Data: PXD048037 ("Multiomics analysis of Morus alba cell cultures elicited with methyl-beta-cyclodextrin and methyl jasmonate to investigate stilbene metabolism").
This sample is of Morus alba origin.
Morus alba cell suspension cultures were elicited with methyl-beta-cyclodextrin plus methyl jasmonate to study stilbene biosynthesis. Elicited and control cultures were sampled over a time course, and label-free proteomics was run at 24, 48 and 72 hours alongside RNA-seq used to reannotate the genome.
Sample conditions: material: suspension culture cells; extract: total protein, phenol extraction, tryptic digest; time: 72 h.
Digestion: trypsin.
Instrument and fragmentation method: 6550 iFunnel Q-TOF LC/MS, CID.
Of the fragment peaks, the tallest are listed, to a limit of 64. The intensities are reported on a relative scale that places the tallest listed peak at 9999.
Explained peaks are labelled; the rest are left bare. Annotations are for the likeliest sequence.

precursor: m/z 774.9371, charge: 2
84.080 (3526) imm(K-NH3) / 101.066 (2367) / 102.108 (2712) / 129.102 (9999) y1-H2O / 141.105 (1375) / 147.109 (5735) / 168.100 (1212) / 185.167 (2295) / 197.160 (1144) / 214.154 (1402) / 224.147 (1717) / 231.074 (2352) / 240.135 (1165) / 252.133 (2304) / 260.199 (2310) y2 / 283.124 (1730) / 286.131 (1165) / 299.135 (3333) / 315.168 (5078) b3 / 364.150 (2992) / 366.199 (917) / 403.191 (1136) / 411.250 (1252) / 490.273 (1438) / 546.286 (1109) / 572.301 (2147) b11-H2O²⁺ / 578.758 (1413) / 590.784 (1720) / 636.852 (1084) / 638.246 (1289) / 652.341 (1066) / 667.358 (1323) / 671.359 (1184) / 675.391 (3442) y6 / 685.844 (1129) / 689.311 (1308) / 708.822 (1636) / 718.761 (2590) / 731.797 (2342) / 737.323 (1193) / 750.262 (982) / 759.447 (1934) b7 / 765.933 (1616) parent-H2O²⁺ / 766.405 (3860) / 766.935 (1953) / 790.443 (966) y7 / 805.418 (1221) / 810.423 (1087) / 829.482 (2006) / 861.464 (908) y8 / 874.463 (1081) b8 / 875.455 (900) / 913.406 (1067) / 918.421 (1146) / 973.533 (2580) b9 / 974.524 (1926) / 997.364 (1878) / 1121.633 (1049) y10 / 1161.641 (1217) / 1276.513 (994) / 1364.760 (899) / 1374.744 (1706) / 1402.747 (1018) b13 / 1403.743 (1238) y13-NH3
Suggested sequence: KGELFLADVSTQLK
Confidence in the match: 0.99
Modified residues: none; Molecular formula: C70H117N17O22; Monoisotopic mass: 1547.8559 Da; Error: +2.4 ppm; Explained intensity: 32%; Bond coverage: 8 of 13; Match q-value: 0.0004; Protein: Mitochondrial outer membrane protein porin of 36 kDa (L484_021090, W9R9M3); Protein positions: 48-61; Order not fixed by the main ion series: K1-E3, F5-L6, S10-Q12